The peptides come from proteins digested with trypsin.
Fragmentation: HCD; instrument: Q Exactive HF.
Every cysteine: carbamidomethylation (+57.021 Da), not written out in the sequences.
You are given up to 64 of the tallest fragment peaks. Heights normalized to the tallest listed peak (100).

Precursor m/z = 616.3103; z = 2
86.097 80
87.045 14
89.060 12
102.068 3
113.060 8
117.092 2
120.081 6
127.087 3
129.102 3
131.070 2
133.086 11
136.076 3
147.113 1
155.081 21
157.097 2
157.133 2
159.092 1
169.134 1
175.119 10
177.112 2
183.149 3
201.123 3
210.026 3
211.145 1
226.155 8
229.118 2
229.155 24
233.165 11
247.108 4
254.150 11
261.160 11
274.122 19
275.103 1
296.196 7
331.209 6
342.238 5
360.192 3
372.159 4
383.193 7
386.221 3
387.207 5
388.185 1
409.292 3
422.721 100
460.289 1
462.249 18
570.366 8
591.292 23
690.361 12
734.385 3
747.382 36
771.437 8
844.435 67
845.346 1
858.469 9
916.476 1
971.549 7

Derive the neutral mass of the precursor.
With 1.00728 as the proton mass, (m/z − 1.00728) × 2 = 1230.606 Da.

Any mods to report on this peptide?
Yes. Mods: cyclisation to pyroglutamate on the N-terminus.

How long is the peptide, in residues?
It has 11 residues.

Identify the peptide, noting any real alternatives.
[Gln->pyro-Glu]-QYIPGVEMGVR
Estimated probability: 0.99

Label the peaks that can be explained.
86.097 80 immonium L/I
87.045 14 n/a
89.060 12 n/a
102.068 3 n/a
113.060 8 n/a
117.092 2 n/a
120.081 6 n/a
127.087 3 internal PG-CO
129.102 3 internal GV-CO
131.070 2 n/a
133.086 11 n/a
136.076 3 immonium Y
147.113 1 n/a
155.081 21 internal PG
157.097 2 internal GV
157.133 2 n/a
159.092 1 n/a
169.134 1 n/a
175.119 10 y1
177.112 2 n/a
183.149 3 internal IP-CO
201.123 3 internal VE-CO
210.026 3 n/a
211.145 1 internal IP
226.155 8 n/a
229.118 2 internal VE
229.155 24 n/a
233.165 11 n/a
247.108 4 a2
254.150 11 internal PGV
261.160 11 n/a
274.122 19 n/a
275.103 1 b2
296.196 7 n/a
331.209 6 y3
342.238 5 n/a
360.192 3 a3
372.159 4 n/a
383.193 7 internal PGVE
386.221 3 n/a
387.207 5 n/a
388.185 1 b3
409.292 3 n/a
422.721 100 y8^2+
460.289 1 n/a
462.249 18 y4
570.366 8 n/a
591.292 23 y5
690.361 12 y6
734.385 3 n/a
747.382 36 y7
771.437 8 n/a
844.435 67 y8
845.346 1 n/a
858.469 9 n/a
916.476 1 n/a
971.549 7 n/a

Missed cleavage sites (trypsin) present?
None were missed.